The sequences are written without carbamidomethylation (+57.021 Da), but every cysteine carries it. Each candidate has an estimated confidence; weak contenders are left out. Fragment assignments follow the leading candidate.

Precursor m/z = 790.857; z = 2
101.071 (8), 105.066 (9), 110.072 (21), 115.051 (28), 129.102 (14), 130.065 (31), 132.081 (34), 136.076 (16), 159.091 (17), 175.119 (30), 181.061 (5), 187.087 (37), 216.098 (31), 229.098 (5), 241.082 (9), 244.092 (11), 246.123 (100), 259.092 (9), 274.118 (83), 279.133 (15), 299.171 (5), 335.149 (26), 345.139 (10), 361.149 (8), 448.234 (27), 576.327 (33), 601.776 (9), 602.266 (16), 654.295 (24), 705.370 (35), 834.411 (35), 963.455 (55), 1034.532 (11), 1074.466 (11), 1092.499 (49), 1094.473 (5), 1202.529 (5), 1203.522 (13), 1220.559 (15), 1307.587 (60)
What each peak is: 175.12 is y1 | 335.15 is y2 | 448.23 is y3 | 576.33 is y4 | 705.37 is y5 | 834.41 is y6 | 963.46 is y7 | 1092.50 is y8 | 1220.56 is y9 | 1307.59 is y10 | 654.30 is y10^2 | 274.12 is b2 | 361.15 is b3 | 1203.52 is y9-NH3 | 601.78 is y9-H2O^2 | 602.27 is y9-NH3^2 | 246.12 is a2 | 216.10 is int SQ | 241.08 is int EE-H2O | 259.09 is int EE | 345.14 is int SQE | 101.07 is imm(Q) | 159.09 is imm(W)
Likeliest peptide: SWSQEEEEKLCR, probability 99%
Mods: only the fixed ones; Molecular formula: C65H101N19O25S; Monoisotopic mass: 1579.6937 Da; Protein's organism: Neurospora crassa; Precursor neutral mass: 1579.699 Da; Stretches of unproven order: S1-W2

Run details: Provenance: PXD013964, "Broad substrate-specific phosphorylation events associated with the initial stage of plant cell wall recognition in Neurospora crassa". The sample was obtained from Neurospora crassa. The sample: strain: FGSC 2489; genotype: wild type; medium: Vogel's salts, pre-grown on 2% sucrose; treatment: glucomannodextrins; dose: 2 mM; time: 2 minute. The digesting enzyme was trypsin. The instrument in this experiment was Q Exactive.